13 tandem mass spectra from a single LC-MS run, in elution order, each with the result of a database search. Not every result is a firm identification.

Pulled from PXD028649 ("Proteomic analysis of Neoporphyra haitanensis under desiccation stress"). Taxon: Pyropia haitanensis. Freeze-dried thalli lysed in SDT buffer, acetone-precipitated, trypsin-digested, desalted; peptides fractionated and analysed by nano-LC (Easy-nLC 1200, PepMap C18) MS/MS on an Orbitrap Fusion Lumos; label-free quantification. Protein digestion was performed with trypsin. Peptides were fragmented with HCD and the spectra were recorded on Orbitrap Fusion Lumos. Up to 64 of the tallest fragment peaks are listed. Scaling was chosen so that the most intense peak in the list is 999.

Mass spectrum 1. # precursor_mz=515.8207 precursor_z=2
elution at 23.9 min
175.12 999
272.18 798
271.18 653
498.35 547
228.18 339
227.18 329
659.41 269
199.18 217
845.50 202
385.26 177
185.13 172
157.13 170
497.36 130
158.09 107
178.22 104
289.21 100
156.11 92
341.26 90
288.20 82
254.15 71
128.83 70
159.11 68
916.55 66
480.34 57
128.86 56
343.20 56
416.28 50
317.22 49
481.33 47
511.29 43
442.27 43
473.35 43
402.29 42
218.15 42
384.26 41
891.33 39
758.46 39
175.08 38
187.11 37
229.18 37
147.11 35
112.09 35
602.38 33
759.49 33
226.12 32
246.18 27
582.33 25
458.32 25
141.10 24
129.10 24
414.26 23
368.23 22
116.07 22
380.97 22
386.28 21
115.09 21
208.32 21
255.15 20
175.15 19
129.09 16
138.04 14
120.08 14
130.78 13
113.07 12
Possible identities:
1. LASVGSVVVAK at M+1 - 99%
Peak identities: 129.10 y1-H2O | 147.11 y1 | 157.13 a2 | 185.13 b2 | 218.15 y2 | 254.15 b3-H2O | 317.22 y3 | 414.26 y9-H2O 2+ | 416.28 y4 | 602.38 y6 | 659.41 y7 | 845.50 y9 | 916.55 y10

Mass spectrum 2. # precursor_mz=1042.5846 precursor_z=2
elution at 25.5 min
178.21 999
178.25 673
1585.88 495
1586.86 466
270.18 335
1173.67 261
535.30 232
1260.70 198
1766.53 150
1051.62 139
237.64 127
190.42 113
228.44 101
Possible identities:
1. VVAVEPVESPVLSGGKPGPHK at M+1 - 90%
Peak identities: 270.18 b3 | 535.30 y5 | 1173.67 y12 | 1260.70 y13 | 1585.88 y16

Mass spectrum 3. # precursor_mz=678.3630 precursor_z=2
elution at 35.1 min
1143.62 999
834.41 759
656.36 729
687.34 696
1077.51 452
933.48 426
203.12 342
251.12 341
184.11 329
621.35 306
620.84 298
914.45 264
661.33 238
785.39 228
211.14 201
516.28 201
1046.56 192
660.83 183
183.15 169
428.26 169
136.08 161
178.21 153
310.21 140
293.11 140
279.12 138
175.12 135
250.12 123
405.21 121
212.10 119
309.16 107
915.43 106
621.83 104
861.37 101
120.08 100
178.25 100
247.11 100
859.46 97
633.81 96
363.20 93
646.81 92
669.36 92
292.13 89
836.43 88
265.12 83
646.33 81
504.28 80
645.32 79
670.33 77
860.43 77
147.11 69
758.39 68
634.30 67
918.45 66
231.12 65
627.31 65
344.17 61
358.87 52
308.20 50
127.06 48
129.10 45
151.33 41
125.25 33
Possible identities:
1. NPPLVFPGETQR at M+1 - 99%
Peak identities: 120.08 immonium F | 175.12 y1 | 184.11 a2 | 212.10 b2 | 292.13 b3-NH3 | 308.20 internal-PPL | 309.16 b3 | 310.21 internal-PLV | 344.17 y6 2+ | 405.21 b4-NH3 | 504.28 b5-NH3 | 620.84 y11 2+ | 621.35 y11 2+ isotope | 687.34 y6 | 834.41 y7 | 933.48 y8 | 1046.56 y9 | 1143.62 y10

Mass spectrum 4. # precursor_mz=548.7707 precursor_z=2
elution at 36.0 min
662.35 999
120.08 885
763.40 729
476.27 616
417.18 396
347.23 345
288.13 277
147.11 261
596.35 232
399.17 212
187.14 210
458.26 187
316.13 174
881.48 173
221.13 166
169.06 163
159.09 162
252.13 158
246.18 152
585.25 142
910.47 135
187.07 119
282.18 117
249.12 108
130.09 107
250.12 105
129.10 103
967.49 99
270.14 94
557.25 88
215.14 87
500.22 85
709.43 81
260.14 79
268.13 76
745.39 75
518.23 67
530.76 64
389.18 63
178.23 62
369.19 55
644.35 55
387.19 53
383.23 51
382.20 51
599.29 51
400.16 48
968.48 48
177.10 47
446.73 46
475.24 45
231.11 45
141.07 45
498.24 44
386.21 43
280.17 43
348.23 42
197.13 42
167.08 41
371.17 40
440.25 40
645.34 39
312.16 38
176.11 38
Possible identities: none found

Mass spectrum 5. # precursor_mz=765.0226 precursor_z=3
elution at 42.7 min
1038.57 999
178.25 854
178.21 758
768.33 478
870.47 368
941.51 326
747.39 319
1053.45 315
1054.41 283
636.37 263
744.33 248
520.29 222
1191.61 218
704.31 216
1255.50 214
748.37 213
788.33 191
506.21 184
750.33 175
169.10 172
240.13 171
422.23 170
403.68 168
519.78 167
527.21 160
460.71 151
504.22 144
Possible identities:
1. ANSGHPGMPM(ox)GMAPAAYTLFQK - 40%
2. ANSGHPGM(ox)PMGMAPAAYTLFQK - 40%
3. ANSGHPGMPMGM(ox)APAAYTLFQK - 5%
These differ only in where the modification sits.
Peak identities for the leading candidate: 240.13 internal-APA | 422.23 y3 | 519.78 y9 2+ | 527.21 b11 2+ | 636.37 y5 | 870.47 y7 | 941.51 y8 | 1038.57 y9 | 1255.50 b13

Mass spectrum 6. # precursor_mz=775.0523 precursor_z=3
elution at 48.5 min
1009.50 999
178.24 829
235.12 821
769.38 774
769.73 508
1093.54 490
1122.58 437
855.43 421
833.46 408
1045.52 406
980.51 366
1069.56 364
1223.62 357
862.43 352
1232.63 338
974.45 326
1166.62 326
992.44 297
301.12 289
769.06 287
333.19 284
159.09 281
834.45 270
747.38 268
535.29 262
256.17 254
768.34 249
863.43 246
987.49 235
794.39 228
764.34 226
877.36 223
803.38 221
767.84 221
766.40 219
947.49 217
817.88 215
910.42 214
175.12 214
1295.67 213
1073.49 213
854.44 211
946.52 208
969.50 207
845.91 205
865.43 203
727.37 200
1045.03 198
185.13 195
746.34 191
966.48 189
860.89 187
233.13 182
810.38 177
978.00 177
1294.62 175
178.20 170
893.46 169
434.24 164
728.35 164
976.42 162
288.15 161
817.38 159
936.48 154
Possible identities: no reliable match

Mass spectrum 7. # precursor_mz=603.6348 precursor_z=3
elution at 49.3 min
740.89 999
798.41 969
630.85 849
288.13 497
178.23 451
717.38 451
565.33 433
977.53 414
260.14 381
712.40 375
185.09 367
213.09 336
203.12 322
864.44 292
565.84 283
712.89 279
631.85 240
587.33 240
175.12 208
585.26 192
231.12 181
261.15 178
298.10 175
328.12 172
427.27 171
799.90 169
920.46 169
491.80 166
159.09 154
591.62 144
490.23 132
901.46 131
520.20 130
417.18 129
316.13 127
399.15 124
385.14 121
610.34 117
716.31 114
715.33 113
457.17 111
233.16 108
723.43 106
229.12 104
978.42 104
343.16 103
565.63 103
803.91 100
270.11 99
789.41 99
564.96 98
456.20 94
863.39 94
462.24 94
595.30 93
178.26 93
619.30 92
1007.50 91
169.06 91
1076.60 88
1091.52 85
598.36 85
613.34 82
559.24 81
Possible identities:
1. DPDGYMFELIQRPAR at M+1 - 99%
Peak identities: 175.12 y1 | 185.09 a2 | 213.09 b2 | 270.11 internal-PDG | 328.12 b3 | 385.14 b4 | 427.27 y7 2+ | 491.80 y8 2+ | 564.96 y14 3+ | 565.33 y9 2+ | 610.34 y5-NH3 | 630.85 y10 2+ | 723.43 y6-NH3 | 740.89 y12 2+ | 789.41 y13-H2O 2+ | 798.41 y13 2+

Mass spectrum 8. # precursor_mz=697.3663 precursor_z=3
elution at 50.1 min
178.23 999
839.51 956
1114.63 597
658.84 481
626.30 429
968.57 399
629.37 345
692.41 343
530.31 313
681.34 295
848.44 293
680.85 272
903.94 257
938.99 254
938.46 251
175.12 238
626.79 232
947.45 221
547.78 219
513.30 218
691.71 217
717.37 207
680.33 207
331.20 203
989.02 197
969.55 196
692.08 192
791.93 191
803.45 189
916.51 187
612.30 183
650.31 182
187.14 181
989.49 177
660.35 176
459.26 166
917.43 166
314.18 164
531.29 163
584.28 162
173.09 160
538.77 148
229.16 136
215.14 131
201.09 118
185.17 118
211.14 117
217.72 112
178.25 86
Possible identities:
1. LTTSLVDPTGVEPLVAGQVR and a calcium ion in place of two protons (+37.947 Da), position not fixed by the fragments - 40%
Peak identities: 175.12 y1 | 187.14 a2 | 215.14 b2 | 459.26 y4 | 530.31 y5 | 629.37 y6 | 680.85 y13 2+ | 839.51 y8 | 938.46 y18 2+ | 989.02 y19 2+ | 989.49 y9-NH3

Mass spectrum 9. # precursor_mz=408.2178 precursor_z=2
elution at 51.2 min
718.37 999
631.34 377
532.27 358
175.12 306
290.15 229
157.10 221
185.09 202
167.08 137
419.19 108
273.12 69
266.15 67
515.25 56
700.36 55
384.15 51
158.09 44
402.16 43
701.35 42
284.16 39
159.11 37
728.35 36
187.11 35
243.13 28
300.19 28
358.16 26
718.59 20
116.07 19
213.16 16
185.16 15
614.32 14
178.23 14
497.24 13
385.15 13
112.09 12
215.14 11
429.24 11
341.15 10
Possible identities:
1. PSVLEDR - 99%
Peak identities: 112.09 immonium R-NH3 | 157.10 a2 | 158.09 y1-NH3 | 159.11 internal-SV-CO | 167.08 b2-H2O | 175.12 y1 | 185.09 b2 | 185.16 internal-VL-CO | 187.11 internal-SV | 213.16 internal-VL | 215.14 internal-LE-CO | 243.13 internal-LE | 266.15 b3-H2O | 273.12 y2-NH3 | 284.16 b3 | 290.15 y2 | 300.19 internal-SVL | 358.16 internal-LED | 402.16 y3-NH3 | 419.19 y3 | 429.24 internal-SVLE | 515.25 y4-NH3 | 532.27 y4 | 614.32 y5-NH3 | 631.34 y5 | 700.36 y6-H2O | 718.37 y6

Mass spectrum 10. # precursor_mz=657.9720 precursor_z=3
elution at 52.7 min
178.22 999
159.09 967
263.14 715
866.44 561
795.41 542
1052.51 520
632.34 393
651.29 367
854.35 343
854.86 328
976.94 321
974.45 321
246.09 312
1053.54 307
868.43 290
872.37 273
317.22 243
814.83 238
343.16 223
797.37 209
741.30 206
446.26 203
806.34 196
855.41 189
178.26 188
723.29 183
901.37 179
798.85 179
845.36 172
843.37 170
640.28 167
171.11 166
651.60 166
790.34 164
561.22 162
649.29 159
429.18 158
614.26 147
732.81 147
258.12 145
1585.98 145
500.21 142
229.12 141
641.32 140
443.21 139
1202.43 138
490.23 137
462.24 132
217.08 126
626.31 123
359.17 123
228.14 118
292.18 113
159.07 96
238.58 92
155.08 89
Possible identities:
1. MNIDTDTQWAYWEGIK at M+1 - 99%
Peak identities: 159.09 immonium W | 246.09 b2 | 317.22 y3 | 343.16 internal-NID | 359.17 b3 | 446.26 y4 | 632.34 y5 | 641.32 y10 2+ | 795.41 y6 | 866.44 y7 | 901.37 b8-H2O | 1052.51 y8

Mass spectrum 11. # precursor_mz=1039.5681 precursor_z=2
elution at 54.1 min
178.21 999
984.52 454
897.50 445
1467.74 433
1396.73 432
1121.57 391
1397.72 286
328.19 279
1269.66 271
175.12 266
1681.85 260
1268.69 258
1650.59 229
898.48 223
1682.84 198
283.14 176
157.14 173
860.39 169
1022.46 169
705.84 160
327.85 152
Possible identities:
1. AIVLDVAGAFHSPLMAPAAAR - 90%
Peak identities: 157.14 a2 | 175.12 y1 | 328.19 internal-VLD | 897.50 y9 | 984.52 y10 | 1121.57 y11 | 1396.73 y14 | 1467.74 y15 | 1681.85 y17

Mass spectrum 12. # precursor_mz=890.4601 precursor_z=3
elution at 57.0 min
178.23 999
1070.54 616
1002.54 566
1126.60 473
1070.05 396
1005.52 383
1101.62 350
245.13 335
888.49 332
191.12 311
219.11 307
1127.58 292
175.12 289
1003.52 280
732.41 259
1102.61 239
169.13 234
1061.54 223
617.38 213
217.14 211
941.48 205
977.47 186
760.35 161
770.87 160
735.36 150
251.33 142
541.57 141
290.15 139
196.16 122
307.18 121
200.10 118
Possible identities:
1. AFAQLEGASSLKDEVVNGVDLMVVR and a sodium ion in place of a proton (+21.982 Da), position not fixed by the fragments - 90%
Peak identities: 175.12 y1 | 191.12 a2 | 200.10 internal-AQ | 217.14 internal-LM-CO | 219.11 b2 | 245.13 internal-LM | 290.15 b3 | 617.38 y5 | 732.41 y6 | 735.36 b14 2+ | 888.49 y8 | 941.48 y17 2+ | 1002.54 y9 | 1005.52 y19 2+ | 1061.54 y20-NH3 2+ | 1070.05 y20 2+ | 1070.54 y20 2+ isotope | 1101.62 y10 | 1126.60 y21 2+

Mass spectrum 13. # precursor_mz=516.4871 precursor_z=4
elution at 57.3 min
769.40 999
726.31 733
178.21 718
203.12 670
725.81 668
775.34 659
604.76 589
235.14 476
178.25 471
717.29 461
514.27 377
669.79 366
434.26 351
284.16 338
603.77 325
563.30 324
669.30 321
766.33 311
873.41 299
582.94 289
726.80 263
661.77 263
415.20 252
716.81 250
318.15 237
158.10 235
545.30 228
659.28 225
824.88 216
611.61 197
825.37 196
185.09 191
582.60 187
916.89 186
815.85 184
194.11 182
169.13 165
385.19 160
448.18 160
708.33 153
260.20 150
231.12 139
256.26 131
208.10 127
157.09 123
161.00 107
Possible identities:
1. MVSPVVDEIAEEYESSIK plus a calcium ion in place of two protons (+37.947 Da), site not determined - 90%
Peak identities: 203.12 a2 | 231.12 b2 | 260.20 y2 | 284.16 internal-VSP | 318.15 b3 | 415.20 b4 | 434.26 y4 | 514.27 b5 | 545.30 y5-H2O | 563.30 y5 | 717.29 y12-NH3 2+ | 725.81 y12 2+ | 726.31 y12 2+ isotope | 766.33 b7 | 775.34 y13 2+ | 815.85 y14-H2O 2+ | 824.88 y14 2+ | 873.41 y15 2+ | 916.89 y16 2+